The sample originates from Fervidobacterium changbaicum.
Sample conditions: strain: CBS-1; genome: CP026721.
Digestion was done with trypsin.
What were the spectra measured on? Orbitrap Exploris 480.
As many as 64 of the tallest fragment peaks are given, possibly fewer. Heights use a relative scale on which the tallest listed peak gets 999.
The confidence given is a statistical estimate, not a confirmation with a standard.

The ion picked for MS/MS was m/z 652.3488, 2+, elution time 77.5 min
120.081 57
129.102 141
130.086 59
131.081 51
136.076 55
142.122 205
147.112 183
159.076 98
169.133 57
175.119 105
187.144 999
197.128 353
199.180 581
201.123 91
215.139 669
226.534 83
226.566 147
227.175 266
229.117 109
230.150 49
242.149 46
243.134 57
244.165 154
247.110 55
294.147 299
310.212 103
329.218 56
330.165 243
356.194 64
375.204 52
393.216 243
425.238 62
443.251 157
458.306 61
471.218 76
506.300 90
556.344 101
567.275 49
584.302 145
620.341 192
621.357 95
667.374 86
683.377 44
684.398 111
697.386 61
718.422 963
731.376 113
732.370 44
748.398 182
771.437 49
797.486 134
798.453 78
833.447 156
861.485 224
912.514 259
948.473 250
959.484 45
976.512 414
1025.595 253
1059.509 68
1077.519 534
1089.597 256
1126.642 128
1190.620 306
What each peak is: 175.119 y1 +R; 458.306 y4 +GLL; 718.422 y6 +PY; 833.447 y7 +D; 948.473 y8 +D; 1077.519 y9 +E; 227.175 b2 +IL; 1059.509 y9-H2O; 199.180 a2; 136.076 imm. Y
Sequence: ILEDDPYGLLR (prob. 0.99)
Elemental formula: C59H94N14O19
Monoisotopic mass: 1302.6820 Da
Error: +0.8 ppm
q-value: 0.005
Protein match: PLP-dependent aminotransferase family protein (CBS1_01045, A0ABX5QUP2)
Residues: 210-220
Protein's organism: Fervidobacterium changbaicum
Observed mass: 1302.683 Da
Peptide ends: one end was not made by the enzyme
Order not shown by the fragments: P6-Y7, G8-L10